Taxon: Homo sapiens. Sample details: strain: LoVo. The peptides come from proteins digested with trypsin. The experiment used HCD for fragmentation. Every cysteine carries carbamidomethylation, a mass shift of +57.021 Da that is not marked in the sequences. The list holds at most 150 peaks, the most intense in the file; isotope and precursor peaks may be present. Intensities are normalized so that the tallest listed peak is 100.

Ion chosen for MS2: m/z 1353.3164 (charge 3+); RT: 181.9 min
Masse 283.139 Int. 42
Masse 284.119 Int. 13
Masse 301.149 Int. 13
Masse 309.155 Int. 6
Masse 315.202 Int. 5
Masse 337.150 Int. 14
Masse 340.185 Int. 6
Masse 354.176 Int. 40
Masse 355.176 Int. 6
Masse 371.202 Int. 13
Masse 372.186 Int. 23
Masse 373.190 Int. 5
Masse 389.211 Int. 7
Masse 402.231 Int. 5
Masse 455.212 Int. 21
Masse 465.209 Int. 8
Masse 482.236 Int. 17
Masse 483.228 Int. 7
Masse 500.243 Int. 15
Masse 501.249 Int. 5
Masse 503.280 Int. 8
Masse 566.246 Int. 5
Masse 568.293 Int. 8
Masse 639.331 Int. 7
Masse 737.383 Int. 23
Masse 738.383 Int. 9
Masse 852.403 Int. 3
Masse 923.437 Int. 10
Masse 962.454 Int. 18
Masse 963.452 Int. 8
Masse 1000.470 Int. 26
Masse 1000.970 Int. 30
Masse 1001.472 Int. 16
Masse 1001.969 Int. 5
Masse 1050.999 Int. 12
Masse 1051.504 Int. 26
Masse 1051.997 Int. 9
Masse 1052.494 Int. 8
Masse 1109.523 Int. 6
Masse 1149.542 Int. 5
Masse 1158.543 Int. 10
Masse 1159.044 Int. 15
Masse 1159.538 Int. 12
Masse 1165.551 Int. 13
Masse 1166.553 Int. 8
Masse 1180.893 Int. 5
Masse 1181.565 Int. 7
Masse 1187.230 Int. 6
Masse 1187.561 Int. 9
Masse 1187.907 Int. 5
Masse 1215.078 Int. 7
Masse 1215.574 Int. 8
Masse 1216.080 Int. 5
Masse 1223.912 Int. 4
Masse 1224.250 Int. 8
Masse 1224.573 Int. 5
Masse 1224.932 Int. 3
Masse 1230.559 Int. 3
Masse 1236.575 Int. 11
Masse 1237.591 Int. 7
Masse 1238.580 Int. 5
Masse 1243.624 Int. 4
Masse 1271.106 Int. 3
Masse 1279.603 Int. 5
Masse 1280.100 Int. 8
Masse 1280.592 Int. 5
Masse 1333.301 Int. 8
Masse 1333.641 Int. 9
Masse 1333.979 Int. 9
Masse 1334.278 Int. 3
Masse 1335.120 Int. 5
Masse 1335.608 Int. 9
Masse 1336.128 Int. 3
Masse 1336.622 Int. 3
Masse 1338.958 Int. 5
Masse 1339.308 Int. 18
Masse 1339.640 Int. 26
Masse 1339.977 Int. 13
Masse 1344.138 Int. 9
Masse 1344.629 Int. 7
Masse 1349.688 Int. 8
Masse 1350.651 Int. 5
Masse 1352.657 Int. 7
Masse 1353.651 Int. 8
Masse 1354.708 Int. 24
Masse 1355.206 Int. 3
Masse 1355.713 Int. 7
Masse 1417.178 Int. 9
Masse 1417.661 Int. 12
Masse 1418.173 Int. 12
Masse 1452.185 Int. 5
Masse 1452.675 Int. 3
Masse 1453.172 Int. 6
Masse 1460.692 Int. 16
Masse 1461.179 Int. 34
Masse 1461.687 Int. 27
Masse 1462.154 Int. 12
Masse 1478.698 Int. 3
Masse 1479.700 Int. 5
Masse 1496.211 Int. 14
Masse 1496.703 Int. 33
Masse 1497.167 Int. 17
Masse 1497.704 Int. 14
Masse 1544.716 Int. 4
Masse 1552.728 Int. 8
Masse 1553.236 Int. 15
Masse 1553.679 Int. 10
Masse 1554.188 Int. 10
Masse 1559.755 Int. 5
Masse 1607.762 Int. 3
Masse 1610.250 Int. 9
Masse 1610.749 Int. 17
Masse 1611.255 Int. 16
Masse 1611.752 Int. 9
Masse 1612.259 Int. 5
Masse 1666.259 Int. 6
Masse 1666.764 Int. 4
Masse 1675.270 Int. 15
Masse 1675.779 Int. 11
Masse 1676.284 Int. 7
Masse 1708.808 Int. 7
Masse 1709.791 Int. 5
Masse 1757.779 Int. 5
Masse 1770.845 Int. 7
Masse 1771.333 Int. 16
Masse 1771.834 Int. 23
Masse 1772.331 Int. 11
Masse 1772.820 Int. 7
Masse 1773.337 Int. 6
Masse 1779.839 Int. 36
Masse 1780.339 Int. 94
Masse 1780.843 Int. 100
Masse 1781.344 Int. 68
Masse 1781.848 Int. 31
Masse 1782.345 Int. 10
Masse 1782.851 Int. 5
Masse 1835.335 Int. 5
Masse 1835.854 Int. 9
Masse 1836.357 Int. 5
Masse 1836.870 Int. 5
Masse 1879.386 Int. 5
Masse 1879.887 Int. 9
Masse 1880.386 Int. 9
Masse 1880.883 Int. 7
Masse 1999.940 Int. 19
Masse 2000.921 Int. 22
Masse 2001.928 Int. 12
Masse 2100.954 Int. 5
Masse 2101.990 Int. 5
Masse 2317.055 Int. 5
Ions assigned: 283.139 b2-H2O; 284.119 b2-NH3; 301.149 b2; 315.202 y3; 340.185 internal PLE; 354.176 b3-H2O; 355.176 b3-H2O isotope; 372.186 b3; 373.190 b3 isotope; 402.231 y4; 455.212 internal PLED; 482.236 b4-H2O; 483.228 b4-NH3; 500.243 b4; 501.249 b4 isotope; 503.280 y5; 568.293 internal PLEDL; 639.331 internal PLEDLA; 737.383 y7; 738.383 y7 isotope; 852.403 y8; 923.437 y9; 1000.470 y20 2+; 1000.970 y20 2+ isotope; 1001.472 y20 2+ 2nd isotope; 1001.969 y20 2+ 3rd isotope; 1050.999 y21 2+; 1051.504 y11; 1149.542 y23-H2O 2+; 1158.543 y23 2+; 1159.044 y23 2+ isotope; 1159.538 y23 2+ 2nd isotope; 1165.551 y12; 1166.553 y12 isotope; 1215.078 y24 2+; 1215.574 y24 2+ isotope; 1216.080 y24 2+ 2nd isotope; 1236.575 y13; 1271.106 y25-NH3 2+; 1279.603 y25 2+; 1280.100 y25 2+ isotope; 1280.592 y25 2+ 2nd isotope; 1335.120 y26-NH3 2+; 1349.688 y14; 1417.178 y27 2+; 1452.185 y28-NH3 2+; 1452.675 y28-NH3 2+ isotope; 1453.172 y28-NH3 2+ 2nd isotope; 1460.692 y28 2+; 1478.698 y15; 1496.211 y29 2+; 1496.703 y29 2+ isotope; 1552.728 y30 2+; 1553.236 y30 2+ isotope; 1559.755 b29-NH3 2+; 1607.762 y16; 1610.250 y31 2+; 1610.749 y31 2+ isotope; 1611.255 y31 2+ 2nd isotope; 1611.752 y31 2+ 3rd isotope; 1666.259 y32-NH3 2+; 1666.764 y32-NH3 2+ isotope; 1708.808 y17; 1770.845 y34-H2O 2+; 1771.333 y34-H2O 2+ isotope; 1771.834 y34-H2O 2+ 2nd isotope; 1772.331 y34-H2O 2+ 3rd isotope; 1779.839 y34 2+; 1780.339 y34 2+ isotope; 1780.843 y34 2+ 2nd isotope; 1781.344 y34 2+ 3rd isotope; 1835.335 y35-NH3 2+; 1879.386 y36 2+; 1879.887 y36 2+ isotope; 1880.386 y36 2+ 2nd isotope; 1880.883 y36 2+ 3rd isotope; 1999.940 y20; 2100.954 y21
Best hit: (+43.01)-EKAQPLEDLASFQELSQTPGHTEELANGAADSFTSAPK (0.70); alternatively EK(+43.01)AQPLEDLASFQELSQTPGHTEELANGAADSFTSAPK (0.25)
The peaks do not settle the modification site.
Species: Homo sapiens | Measured neutral mass: 4056.927 Da